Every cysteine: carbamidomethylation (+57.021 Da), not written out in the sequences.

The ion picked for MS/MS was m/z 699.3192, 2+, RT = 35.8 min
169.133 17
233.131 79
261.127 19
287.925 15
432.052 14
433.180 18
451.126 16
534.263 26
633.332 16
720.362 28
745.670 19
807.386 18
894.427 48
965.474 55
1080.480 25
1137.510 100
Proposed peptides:
#1 M[Oxidation]LGDASSSVSGGASR	firm
Modified residues: oxidation on M1
Molecular formula: C53H92N18O24S
Precursor mass error: -1.0 ppm
Explained intensity: 84%
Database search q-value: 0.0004
From protein: ZP domain-containing protein (BV898_02037, A0A1W0X9B4)
Measured neutral mass: 1396.624 Da
Residues the ladder does not order: M1-L2, S10-R15
Interpreted peaks: [(233.131, "a2+"), (261.127, "b2+"), (433.180, "b4+"), (534.263, "y6+"), (633.332, "y7+"), (720.362, "y8+"), (807.386, "y9+"), (894.427, "y10+"), (965.474, "y11+"), (1080.480, "y12+"), (1137.510, "y13+")]

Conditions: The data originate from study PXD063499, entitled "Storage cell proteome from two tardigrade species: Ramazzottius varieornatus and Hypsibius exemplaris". Species in the dataset: Ramazzottius varieornatus and Hypsibius exemplaris. Two tardigrade species with different desiccation tolerance were compared by proteomics of their isolated storage cells, aiming to identify protein differences that could explain the tolerance disparity. Storage cells were isolated from starved adult animals of each species. Proteolysis was carried out with trypsin. Recorded with HCD fragmentation (instrument: Orbitrap Exploris 480).